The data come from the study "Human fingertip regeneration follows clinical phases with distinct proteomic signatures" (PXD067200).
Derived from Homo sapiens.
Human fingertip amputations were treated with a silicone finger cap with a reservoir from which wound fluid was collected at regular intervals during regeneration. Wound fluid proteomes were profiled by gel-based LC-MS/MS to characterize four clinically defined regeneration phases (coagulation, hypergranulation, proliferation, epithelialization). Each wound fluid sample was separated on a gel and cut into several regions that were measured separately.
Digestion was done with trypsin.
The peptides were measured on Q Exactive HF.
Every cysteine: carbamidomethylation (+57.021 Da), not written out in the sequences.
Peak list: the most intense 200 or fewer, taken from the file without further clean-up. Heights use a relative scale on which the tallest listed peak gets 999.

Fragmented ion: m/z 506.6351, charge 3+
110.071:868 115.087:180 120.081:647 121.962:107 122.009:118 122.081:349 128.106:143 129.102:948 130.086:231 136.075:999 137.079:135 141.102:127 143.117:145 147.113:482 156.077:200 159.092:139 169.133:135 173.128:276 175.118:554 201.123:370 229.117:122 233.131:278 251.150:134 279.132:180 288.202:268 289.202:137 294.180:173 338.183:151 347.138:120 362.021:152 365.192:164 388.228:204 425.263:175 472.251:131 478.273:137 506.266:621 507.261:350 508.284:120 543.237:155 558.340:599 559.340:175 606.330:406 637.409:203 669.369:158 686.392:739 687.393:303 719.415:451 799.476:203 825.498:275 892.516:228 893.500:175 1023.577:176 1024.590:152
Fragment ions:
  175.118 y1
  388.228 y3
  686.392 y5
  799.476 y6
  365.192 b3
  478.273 b4
  606.330 b5
  719.415 b6
  669.369 y5-NH3
  110.071 H immonium
  143.117 K(ac) immonium
  687.393 y5 isotope
Peptide candidates:
- VQHIQLLQK[Acetyl]NVR (high)
PTMs: acetylation on K9; Theoretical neutral mass: 1516.8838 Da; Error: -0.2 ppm; Explained intensity: 29%; Backbone bonds with an ion: 7 of 11; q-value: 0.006; Protein match: Fibrinogen alpha chain (FGA, P02671); Residues: 149-160; Organism: Homo sapiens; Residues whose order the peaks leave open: V1-H3, Q8-K9, N10-V11